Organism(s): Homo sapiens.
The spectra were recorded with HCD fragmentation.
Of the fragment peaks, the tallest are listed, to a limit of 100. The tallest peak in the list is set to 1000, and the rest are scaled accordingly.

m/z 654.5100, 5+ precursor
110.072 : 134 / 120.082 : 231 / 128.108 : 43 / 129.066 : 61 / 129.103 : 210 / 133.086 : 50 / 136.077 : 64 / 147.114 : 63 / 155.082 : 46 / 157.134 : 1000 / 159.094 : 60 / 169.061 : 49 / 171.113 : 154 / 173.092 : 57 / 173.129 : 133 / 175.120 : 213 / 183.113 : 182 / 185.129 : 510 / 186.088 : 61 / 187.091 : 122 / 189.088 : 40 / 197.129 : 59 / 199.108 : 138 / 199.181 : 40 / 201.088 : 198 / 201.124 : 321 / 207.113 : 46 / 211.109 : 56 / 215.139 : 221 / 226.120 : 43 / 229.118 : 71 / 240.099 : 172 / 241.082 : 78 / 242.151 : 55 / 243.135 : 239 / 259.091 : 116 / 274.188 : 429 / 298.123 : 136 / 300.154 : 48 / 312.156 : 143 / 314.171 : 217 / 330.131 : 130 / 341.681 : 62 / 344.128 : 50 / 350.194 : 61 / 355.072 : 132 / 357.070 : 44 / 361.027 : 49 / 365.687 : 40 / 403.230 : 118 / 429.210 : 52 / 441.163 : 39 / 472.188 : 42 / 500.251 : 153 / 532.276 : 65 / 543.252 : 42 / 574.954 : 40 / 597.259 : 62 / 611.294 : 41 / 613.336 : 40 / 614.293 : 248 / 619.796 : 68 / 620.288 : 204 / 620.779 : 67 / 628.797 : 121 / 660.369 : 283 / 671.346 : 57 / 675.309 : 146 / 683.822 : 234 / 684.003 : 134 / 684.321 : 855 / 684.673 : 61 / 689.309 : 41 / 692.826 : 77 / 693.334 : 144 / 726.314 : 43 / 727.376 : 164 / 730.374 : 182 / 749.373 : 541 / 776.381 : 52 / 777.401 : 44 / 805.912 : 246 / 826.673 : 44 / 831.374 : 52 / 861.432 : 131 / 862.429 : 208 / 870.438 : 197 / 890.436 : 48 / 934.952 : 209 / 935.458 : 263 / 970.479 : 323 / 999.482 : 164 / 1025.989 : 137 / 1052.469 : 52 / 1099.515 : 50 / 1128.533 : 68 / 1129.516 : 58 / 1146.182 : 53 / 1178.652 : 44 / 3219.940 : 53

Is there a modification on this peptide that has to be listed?
Yes, list carbamidomethylation on C8.

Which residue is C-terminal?
The residue is arginine (R).

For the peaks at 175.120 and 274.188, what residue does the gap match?
Taking the difference yields 99.068, in agreement with valine (V), residue mass 99.068.

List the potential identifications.
QNKDALEC[Carbamidomethyl]LEQAEEIIQQEHSDKEEVR (prob. 90%)

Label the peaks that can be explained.
imm H 110.072
y1 175.120
y2 274.188
int DAL 300.154
int ALE 314.171
int AEE 330.131
y3 403.230
int NKDA 429.210
y8 2+ 500.251
y4 532.276
y10-H2O 2+ 619.796
y10-NH3 2+ 620.288
y10 2+ 628.797
y5 660.369
y11-H2O 2+ 683.822
y11-NH3 2+ 684.321
y11 2+ 692.826
y12 2+ 749.373
y13 2+ 805.912
y14-H2O 2+ 861.432
y7 862.429
y14 2+ 870.438
y15 2+ 934.952
y15 2+ isotope 935.458
y16 2+ 970.479
y8 999.482
y17-NH3 2+ 1025.989
y9 1128.533

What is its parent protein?
Interferon-induced protein with tetratricopeptide repeats 5 (IFIT5, Q13325), residues 66 to 92.

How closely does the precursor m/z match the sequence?
The computed m/z is 654.5135; the error is therefore -5.4 ppm.